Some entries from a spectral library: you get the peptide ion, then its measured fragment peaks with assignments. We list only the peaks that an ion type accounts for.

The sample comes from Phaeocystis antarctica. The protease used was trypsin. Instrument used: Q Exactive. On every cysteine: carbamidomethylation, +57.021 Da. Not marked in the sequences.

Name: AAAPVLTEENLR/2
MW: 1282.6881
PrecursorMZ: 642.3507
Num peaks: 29
102.055 4 E immonium
115.087 22 a2
141.102 16 int(AP-CO)
143.081 64 b2
158.092 3 y1-NH3
169.097 31 int(AP)
169.133 100 int(PV-CO)
175.118 23 y1
185.164 13 int(VL-CO)
197.128 73 int(PV)
213.159 8 int(VL)
214.117 11 b3
215.138 3 int(LT)
240.133 4 int(AAP)
268.165 17 int(APV)
310.211 16 int(PVL)
311.169 7 b4
402.244 8 y3
410.237 3 b5
526.784 3 y9-H2O++
531.287 13 y4
535.793 21 y9++
660.332 23 y5
761.377 74 y6
856.450 7 y7-H2O
874.459 100 y7
973.528 31 y8
1070.579 40 y9
1141.616 3 y10
Match probability: 0.99

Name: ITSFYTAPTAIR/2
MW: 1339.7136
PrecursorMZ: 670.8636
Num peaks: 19
120.081 100 F immonium
136.075 85 Y immonium
141.102 9 int(AP-CO)
145.097 9 int(TA-CO)
169.096 7 int(AP)
173.092 10 int(TA)
175.119 36 y1
187.144 26 a2
197.128 18 b2-H2O
207.112 28 int(SF-CO)
215.139 18 b2
235.107 9 int(SF)
284.160 17 b3-H2O
557.342 25 y5
628.377 16 y6
729.428 37 y7
892.489 32 y8
1039.546 9 y9
1126.582 19 y10
Match probability: 0.99

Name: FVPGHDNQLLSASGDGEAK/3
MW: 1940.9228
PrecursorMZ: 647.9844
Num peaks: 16
147.113 29 y1
201.123 18 y2-NH3
218.150 32 y2
219.149 100 a2
247.145 24 b2
404.214 23 y4
521.210 17 int(PGHDN)
576.262 31 y6
663.293 43 y7
734.330 40 y8
762.352 41 y15-H2O++
821.360 70 y9
848.404 22 y17++
895.408 28 b8
934.443 33 y10
1008.489 16 b9
Match probability: 0.99